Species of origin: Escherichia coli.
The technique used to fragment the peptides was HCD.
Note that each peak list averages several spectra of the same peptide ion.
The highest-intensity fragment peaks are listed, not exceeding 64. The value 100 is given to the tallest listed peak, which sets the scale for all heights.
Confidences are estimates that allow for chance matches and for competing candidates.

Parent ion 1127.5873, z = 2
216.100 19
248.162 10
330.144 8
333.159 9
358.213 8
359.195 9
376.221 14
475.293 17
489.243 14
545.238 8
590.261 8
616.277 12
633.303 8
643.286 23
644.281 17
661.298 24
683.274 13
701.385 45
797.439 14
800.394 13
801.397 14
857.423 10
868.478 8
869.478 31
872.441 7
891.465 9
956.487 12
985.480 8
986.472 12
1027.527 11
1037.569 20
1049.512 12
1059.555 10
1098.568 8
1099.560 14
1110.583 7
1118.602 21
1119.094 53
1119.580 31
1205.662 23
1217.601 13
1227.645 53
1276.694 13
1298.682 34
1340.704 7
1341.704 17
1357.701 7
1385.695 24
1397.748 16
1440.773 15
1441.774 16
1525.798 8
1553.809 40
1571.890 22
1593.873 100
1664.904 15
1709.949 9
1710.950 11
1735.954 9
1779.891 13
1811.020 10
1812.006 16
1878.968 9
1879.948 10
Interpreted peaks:
* 489.243 = y4
* 800.394 = y7
* 986.472 = y9
* 1099.560 = y10
* 1227.645 = y11
* 1341.704 = y12
* 1440.773 = y13
* 1553.809 = y14
* 1709.949 = y16
* 1811.020 = y17
* 216.100 = b2
* 545.238 = b5
* 1027.527 = b10
* 797.439 = b8-NH3
* 1118.602 = precursor-H2O²⁺
* 1119.094 = precursor-NH3²⁺
* 801.397 = y7 M+1
* 1119.580 = precursor-NH3²⁺ M+1
* 1441.774 = y13 M+1
* 1710.950 = y16 M+1
* 1812.006 = y17 M+1
ID: NTN(+0.98)ITGVIVNKLN(+0.98)APVDEQGR (75%); NTN(+0.98)ITGVIVN(+0.98)KLNAPVDEQGR (15%); N(+0.98)TNITGVIVNKLN(+0.98)APVDEQGR (5%)
Species: Escherichia coli